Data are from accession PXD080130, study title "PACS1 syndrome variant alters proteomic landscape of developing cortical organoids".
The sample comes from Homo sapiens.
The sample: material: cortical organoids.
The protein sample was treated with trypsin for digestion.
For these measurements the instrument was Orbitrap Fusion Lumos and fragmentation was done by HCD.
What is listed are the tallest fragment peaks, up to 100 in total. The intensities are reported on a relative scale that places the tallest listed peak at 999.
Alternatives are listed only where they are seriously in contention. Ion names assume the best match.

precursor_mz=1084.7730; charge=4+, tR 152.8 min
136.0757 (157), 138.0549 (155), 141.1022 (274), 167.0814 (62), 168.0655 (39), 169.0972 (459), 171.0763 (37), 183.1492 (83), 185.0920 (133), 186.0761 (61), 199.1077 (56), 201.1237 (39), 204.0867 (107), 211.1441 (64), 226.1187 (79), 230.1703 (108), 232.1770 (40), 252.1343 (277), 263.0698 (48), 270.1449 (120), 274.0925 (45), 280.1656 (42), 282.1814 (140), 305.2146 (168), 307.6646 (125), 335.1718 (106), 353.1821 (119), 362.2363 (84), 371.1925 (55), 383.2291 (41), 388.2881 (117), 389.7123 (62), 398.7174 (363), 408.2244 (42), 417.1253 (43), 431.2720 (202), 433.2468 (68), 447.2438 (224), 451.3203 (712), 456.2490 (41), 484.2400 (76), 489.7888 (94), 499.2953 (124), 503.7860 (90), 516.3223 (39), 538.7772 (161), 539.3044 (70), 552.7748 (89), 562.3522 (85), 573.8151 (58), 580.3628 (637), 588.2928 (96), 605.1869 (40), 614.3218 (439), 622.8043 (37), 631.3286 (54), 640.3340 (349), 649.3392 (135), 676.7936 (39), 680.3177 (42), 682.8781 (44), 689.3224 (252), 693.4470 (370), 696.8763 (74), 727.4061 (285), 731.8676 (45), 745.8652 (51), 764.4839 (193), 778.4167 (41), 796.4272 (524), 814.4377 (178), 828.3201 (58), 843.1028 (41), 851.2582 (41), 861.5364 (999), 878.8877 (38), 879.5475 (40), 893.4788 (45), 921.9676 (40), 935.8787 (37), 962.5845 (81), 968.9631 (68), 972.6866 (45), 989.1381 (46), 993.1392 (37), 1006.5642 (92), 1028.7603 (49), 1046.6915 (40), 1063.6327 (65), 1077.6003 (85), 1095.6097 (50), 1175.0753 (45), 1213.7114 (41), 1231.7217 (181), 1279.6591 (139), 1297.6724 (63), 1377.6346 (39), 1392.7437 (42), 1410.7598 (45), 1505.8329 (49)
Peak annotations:
- y1, 451.3203
- y2, 580.3628
- y3, 693.4470
- y4, 764.4839
- y5, 861.5364
- y5++, 431.2720
- y6, 962.5845
- y7, 1063.6327
- y9, 1231.7217
- b1, 362.2363
- b2, 499.2953
- b3, 614.3218
- b3++, 307.6646
- b4, 727.4061
- b7++, 552.7748
- b8++, 588.2928
- b10, 1377.6346
- b10++, 689.3224
- b11++, 745.8652
- y2-H2O, 562.3522
- y9-H2O, 1213.7114
- b5-H3PO4, 796.4272
- b5-H3PO4++, 398.7174
- b6-H3PO4, 893.4788
- b6-H3PO4++, 447.2438
- b7-H3PO4, 1006.5642
- b7-H3PO4++, 503.7860
- b8-H3PO4, 1077.6003
- b8-H3PO4++, 539.3044
- b9-H2O++, 622.8043
- b10-H3PO4, 1279.6591
- b10-H3PO4++, 640.3340
- b10-H2O++, 680.3177
- b11-H3PO4, 1392.7437
- b11-H3PO4++, 696.8763
- b12-H3PO4, 1505.8329
- internal PA-CO, 141.1022
- internal PA, 169.0972
- internal PL-CO, 183.1492
- internal TP, 199.1077
- internal PL, 211.1441
- internal PAT-H2O, 252.1343
- internal M[Oxidation]D, 263.0698
- internal PAT, 270.1449
- internal PLA, 282.1814
- internal PATT, 371.1925
- internal LPAT, 383.2291
- internal DEGD, 417.1253
- internal PLASD, 484.2400
- imm(Y), 136.0757
- cleaved tag, 305.2146
Suggested sequence: [TMTpro]-GHDLS[Phospho]PLASDILTNTSGSM[Oxidation]DEGDDYLPATTPALEK[TMTpro] (confidence 99%)
Modified residues: a TMTpro tag on the N-terminus, phosphorylation on S5, oxidation on M19 and a TMTpro tag on K35
Theoretical neutral mass: 4335.0639 Da
Error: -0.2 ppm
Species: Homo sapiens
Measured neutral mass: 4335.063 Da
Residues the ladder does not order: S5-L7, S9-D10, L12-L26, P27-A28